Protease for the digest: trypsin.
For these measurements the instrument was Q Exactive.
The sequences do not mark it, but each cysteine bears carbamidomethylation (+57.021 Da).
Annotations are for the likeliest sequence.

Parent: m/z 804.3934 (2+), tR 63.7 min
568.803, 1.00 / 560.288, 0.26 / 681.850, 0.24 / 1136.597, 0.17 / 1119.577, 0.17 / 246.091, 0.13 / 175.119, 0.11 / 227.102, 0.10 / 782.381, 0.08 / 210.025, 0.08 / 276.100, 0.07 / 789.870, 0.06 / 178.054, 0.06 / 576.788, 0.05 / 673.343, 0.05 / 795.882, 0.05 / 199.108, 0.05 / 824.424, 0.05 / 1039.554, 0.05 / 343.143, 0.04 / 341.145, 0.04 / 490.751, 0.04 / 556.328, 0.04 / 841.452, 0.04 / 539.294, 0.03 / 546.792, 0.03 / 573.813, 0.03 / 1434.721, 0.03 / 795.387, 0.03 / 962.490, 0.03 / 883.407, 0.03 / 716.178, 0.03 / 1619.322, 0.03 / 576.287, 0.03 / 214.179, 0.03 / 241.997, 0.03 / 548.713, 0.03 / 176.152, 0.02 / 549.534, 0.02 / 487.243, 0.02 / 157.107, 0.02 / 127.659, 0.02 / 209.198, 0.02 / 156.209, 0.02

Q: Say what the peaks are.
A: 175.119 y1, 556.328 y4, 841.452 y7, 1039.554 y9, 1136.597 y10, 568.803 y10++, 681.850 y12++, 246.091 b2, 343.143 b3, 157.107 y1-H2O, 824.424 y7-NH3, 1119.577 y10-NH3, 560.288 y10-NH3++, 673.343 y12-NH3++, 795.387 parent-H2O++, 795.882 parent-NH3++, 199.108 internal PT, 227.102 internal PE, 341.145 internal NPE

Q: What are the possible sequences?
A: MNPEPPTPGMPQRR (0.99)